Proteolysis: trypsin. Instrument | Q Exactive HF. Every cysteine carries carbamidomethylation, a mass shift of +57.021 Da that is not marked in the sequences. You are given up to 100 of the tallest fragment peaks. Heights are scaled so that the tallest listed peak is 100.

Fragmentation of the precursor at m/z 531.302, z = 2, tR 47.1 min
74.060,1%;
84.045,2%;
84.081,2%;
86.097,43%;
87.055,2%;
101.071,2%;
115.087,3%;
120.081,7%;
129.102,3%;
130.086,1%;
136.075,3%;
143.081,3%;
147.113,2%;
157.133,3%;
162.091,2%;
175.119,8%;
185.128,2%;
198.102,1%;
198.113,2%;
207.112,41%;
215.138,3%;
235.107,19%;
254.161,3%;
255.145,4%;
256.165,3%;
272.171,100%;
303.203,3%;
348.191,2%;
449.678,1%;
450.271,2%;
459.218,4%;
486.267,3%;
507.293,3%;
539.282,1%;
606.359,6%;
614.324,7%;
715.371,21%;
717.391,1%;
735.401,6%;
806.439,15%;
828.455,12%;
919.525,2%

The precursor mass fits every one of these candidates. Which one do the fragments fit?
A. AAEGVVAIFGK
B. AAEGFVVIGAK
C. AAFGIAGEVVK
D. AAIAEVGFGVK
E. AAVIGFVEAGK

It is D, AAIAEVGFGVK.

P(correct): 99%
Fragment matches: 86.097 [Imm-L/I], 806.439 [y(8)], 120.081 [Imm-F], 606.359 [y(6)], 735.401 [y(7)], 507.293 [y(5)], 256.165 [b(3)], 129.102 [y(1)-H2O], 143.081 [b(2)], 115.087 [a(2)], 303.203 [y(3)], 147.113 [y(1)], 450.271 [y(4)], 919.525 [y(9)], 84.045 [Imm-E-H2O], 84.081 [Imm-K-NH3], 717.391 [y(7)-H2O], 130.086 [y(1)-NH3]
Probable co-eluting peptide: SFLTQVDPR [z=2] - 175.119 [y(1)], 235.107 [b(2)], 272.171 [y(2)], 348.191 [b(3)], 486.267 [y(4)], 614.324 [y(5)], 715.371 [y(6)], 828.455 [y(7)]